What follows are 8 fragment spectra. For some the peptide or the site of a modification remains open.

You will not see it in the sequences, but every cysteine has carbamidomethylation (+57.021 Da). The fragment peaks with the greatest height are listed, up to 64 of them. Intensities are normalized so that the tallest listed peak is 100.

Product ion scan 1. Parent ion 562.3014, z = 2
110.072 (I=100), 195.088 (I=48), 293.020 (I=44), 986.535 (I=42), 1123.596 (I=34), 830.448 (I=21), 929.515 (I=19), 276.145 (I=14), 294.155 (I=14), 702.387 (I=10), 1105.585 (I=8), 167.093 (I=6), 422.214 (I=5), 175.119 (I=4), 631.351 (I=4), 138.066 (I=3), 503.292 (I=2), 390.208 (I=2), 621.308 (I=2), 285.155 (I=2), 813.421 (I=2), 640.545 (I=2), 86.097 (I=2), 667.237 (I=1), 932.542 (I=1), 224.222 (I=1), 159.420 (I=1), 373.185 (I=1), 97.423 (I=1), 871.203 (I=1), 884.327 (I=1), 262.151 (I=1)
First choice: not identified

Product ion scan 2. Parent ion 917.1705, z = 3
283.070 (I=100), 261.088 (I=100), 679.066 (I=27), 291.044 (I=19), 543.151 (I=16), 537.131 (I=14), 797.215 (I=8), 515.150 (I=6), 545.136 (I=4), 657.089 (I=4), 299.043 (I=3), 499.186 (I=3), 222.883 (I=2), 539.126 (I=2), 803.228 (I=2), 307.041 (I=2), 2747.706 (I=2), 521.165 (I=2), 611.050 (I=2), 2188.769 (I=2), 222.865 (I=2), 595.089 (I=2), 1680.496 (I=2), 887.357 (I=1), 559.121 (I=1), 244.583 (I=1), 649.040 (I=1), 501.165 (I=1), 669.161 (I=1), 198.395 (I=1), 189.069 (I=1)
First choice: no reliable match

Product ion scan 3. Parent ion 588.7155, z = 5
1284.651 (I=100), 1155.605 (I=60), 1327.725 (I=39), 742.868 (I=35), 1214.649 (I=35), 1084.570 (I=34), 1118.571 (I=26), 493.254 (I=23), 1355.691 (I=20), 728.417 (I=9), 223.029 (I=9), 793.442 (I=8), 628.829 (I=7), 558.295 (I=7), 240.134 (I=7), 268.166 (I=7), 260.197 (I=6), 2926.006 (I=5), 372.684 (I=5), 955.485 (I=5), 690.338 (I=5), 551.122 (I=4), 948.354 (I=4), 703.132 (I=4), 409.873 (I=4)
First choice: no reliable match

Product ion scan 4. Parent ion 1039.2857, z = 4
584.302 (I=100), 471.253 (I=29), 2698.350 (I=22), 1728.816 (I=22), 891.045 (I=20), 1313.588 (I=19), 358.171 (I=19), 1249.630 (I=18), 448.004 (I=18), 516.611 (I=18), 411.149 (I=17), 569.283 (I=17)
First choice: RIDVVVNNAGFALVGALEETSM(ox)DEIKAQFETNLFGALR - uncertain, 60%
Annotation:
  584.302 y10^2+

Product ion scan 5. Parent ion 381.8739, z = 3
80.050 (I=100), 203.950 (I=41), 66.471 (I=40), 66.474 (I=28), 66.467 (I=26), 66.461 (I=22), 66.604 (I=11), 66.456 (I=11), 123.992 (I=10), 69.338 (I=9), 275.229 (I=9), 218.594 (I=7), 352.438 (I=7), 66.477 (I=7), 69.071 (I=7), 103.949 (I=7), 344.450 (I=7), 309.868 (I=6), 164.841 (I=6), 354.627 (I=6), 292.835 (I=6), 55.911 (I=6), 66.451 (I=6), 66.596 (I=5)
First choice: unassigned

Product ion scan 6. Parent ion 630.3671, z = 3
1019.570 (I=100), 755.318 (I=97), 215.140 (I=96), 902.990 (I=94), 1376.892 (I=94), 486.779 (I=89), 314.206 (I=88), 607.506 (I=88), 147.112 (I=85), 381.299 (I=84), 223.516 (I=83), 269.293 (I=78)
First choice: TLVLVHPSPQTGAKELAK - uncertain, 60%
Annotation:
  147.112 y1
  215.140 b2
  314.206 b3

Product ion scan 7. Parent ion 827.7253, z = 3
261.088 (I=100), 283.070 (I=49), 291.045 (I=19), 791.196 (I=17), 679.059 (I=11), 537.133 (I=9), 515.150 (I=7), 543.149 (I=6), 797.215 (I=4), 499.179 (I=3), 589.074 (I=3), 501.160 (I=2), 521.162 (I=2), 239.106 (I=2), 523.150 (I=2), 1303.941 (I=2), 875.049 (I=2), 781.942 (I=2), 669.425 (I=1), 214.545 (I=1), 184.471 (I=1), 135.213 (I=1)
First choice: none found

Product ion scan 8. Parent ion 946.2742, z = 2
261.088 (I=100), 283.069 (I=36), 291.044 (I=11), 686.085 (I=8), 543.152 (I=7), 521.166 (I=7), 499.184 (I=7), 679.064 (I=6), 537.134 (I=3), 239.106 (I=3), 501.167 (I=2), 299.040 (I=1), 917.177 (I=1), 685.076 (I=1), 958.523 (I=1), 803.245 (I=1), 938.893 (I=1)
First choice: no confident match

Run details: Organism(s): Nitrososphaera viennensis EN76. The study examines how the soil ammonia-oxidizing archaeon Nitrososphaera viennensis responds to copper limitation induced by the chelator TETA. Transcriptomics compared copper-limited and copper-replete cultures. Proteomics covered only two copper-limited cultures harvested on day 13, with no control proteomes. Digestion was done with trypsin. Data acquired on Q Exactive Plus. Processing: isotope clusters collapsed and converted to charge 1; other peaks left as measured.